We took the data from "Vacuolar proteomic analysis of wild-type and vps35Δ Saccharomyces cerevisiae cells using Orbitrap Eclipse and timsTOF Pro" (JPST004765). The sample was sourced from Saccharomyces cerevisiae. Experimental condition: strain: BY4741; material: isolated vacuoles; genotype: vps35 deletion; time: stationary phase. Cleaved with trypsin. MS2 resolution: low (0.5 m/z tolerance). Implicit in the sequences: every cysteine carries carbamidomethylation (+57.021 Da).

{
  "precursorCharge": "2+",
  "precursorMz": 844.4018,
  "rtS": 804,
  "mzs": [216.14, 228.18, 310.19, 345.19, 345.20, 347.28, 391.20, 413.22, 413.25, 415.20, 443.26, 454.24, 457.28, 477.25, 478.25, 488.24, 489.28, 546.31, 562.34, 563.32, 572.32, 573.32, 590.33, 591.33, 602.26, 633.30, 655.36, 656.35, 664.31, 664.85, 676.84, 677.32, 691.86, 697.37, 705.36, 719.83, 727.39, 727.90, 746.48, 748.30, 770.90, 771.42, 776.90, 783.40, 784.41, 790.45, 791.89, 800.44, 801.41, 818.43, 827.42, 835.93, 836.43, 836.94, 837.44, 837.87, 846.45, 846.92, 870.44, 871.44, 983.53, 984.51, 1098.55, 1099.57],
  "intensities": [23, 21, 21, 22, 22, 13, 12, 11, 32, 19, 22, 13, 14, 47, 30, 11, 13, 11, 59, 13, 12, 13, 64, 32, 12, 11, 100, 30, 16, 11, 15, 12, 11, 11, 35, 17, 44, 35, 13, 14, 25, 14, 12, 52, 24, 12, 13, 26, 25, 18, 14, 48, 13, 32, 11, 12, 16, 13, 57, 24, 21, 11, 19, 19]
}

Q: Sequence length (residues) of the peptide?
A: 16 residues long.

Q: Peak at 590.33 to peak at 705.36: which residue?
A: Observed difference: 115.03. Matching residue: aspartate (D). Residue mass: 115.03.

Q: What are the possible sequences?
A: FSQNIDLSQGNAASVH [99%]

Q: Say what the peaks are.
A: 345.20 b3-H2O | 413.25 y4 | 477.25 b4 | 562.34 a5 | 572.32 b5-H2O | 573.32 b5-NH3 | 590.33 b5 | 591.33 b5 iso1 | 655.36 y7 | 656.35 y7 iso1 | 677.32 a6 | 705.36 b6 | 727.39 y14^2 | 770.90 y15^2 | 783.40 y8 | 784.41 y8 iso1 | 790.45 a7 | 800.44 b7-H2O | 818.43 b7 | 870.44 y9 | 871.44 y9 iso1 | 983.53 y10 | 984.51 y10 iso1 | 1098.55 y11

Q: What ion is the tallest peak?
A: m/z 655.36 is due to y7, that is, the last 7 residues (GNAASVH), charge 1+.

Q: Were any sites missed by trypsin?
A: None present.

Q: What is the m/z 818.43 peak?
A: m/z 818.43 is assigned as b7, that is, the first 7 residues (FSQNIDL), charge 1+.